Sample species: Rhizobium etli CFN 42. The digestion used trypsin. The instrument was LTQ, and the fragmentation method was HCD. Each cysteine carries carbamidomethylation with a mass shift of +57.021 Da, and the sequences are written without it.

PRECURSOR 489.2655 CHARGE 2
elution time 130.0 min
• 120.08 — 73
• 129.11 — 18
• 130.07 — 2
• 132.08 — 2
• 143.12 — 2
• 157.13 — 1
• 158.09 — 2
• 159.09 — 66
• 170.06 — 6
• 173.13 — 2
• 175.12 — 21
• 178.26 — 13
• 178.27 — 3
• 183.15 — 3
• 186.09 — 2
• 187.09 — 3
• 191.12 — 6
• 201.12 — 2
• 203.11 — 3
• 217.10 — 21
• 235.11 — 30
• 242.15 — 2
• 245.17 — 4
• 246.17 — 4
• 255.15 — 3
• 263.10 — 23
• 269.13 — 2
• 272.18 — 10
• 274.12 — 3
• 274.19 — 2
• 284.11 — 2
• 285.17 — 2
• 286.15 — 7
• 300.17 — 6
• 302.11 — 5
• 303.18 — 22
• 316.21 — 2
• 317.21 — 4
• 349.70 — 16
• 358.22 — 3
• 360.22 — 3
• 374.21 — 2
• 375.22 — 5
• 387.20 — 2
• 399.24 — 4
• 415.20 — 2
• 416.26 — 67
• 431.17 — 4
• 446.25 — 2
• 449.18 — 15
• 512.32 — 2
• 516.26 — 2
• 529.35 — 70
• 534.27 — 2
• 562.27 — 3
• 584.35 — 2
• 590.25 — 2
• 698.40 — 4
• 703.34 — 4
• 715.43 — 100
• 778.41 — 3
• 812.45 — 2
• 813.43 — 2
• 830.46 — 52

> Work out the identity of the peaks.
175.12 y1 +R | 303.18 y2 +Q | 416.26 y3 +I | 529.35 y4 +L | 715.43 y5 +W | 358.22 y5^2+ | 830.46 y6 +D | 263.10 b2 +FD | 449.18 b3 +W | 562.27 b4 +L | 158.09 y1-NH3 | 285.17 y2-H2O | 286.15 y2-NH3 | 399.24 y3-NH3 | 512.32 y4-NH3 | 698.40 y5-NH3 | 349.70 y5-NH3^2+ | 812.45 y6-H2O | 813.43 y6-NH3 | 431.17 b3-H2O | 235.11 a2 | 534.27 a4 | 242.15 int(IQ) | 272.18 int(WL-CO) | 274.12 int(DW-CO) | 300.17 int(WL) | 302.11 int(DW) | 415.20 int(DWL) | 120.08 imm(F) | 159.09 imm(W)

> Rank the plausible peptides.
1. FDWLIQR | 99%

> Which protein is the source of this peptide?
Alpha-galactoside ABC transporter, substrate-binding protein (agpA, Q2K083), residues 544 to 550.